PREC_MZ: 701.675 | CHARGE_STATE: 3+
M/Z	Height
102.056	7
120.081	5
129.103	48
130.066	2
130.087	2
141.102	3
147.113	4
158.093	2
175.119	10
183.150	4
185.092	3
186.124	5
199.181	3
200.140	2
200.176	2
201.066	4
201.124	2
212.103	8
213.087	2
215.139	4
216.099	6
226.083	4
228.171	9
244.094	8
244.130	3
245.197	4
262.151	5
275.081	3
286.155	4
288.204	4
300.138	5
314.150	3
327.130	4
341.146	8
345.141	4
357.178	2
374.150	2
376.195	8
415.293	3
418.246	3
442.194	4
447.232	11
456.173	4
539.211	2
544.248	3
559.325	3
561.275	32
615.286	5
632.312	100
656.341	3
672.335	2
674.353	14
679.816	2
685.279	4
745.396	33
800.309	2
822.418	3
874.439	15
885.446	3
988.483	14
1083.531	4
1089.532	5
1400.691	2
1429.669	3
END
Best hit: KVW[Dioxidation]LDPNETNEIANANSR
Probability correct: 85%
Modifications: dioxidation on W3
Bond coverage: 14 of 17
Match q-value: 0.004
From protein: Large ribosomal subunit protein eL19 (Rpl19, P84099)
Species: Mus musculus
Observed mass: 2102.003 Da
Assignments:
632.312: y6+
745.396: y7+
561.275: y5+
874.439: y8+
988.483: y9+
674.353: b5+
447.232: y4+
175.119: y1+
228.171: b2+
341.146: internal PNE
212.103: internal PN
376.195: y3+
244.094: internal NE
102.056: E immonium
216.099: internal TN
1089.532: y10+
262.151: y2+
345.141: internal NET
442.194: internal PNET
327.130: internal DPN
226.083: internal NE-H2O
456.173: internal DPNE
685.279: internal PNETNE
1429.669: y13+
559.325: b4+
418.246: a3+
656.341: b5-H2O+
185.092: internal DP-CO
544.248: y5-NH3+
885.446: b7+
213.087: internal DP
679.816: b11++
158.093: y1-NH3+
200.176: a2+
357.178: internal NEI

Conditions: The analysed material came from Mus musculus. For digestion, trypsin was used. Spectra were acquired on Q Exactive HF. Fragment peaks have been charge-reduced to 1+ wherever their charge could be determined.